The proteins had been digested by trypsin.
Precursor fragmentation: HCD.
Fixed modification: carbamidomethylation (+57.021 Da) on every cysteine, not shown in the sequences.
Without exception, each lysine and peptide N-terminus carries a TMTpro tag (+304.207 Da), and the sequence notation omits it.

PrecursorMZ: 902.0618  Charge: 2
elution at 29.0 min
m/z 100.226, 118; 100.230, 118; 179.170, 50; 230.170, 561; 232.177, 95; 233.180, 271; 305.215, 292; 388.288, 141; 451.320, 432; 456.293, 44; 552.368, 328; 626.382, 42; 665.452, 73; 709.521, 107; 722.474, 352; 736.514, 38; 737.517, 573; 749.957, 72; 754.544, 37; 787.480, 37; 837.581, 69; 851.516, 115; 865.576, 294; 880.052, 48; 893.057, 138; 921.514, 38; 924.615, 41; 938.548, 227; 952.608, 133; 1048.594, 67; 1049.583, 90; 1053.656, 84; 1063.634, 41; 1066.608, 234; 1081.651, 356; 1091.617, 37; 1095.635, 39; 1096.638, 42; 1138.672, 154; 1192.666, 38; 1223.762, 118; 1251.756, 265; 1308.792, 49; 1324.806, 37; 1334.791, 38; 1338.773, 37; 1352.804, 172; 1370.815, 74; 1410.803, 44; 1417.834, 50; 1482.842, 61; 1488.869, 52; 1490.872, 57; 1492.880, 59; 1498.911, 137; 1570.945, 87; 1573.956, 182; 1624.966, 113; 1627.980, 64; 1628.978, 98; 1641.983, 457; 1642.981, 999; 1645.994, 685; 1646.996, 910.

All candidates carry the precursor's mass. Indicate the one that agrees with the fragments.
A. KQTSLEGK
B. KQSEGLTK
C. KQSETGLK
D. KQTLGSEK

Answer: B

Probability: 99%
Fragment ions:
* 305.215 = cleaved tag
* 451.320 = y1
* 552.368 = y2
* 626.382 = b6++
* 665.452 = y3
* 709.521 = a1
* 722.474 = y4
* 737.517 = b1
* 837.581 = a2
* 851.516 = y5
* 865.576 = b2
* 893.057 = precursor-H2O++
* 921.514 = y6-NH3
* 924.615 = a3
* 938.548 = y6
* 952.608 = b3
* 1048.594 = y7-H2O
* 1049.583 = y7-NH3
* 1053.656 = a4
* 1063.634 = b4-H2O
* 1066.608 = y7
* 1081.651 = b4
* 1138.672 = b5
* 1223.762 = a6
* 1251.756 = b6
* 1324.806 = a7
* 1334.791 = b7-H2O
* 1352.804 = b7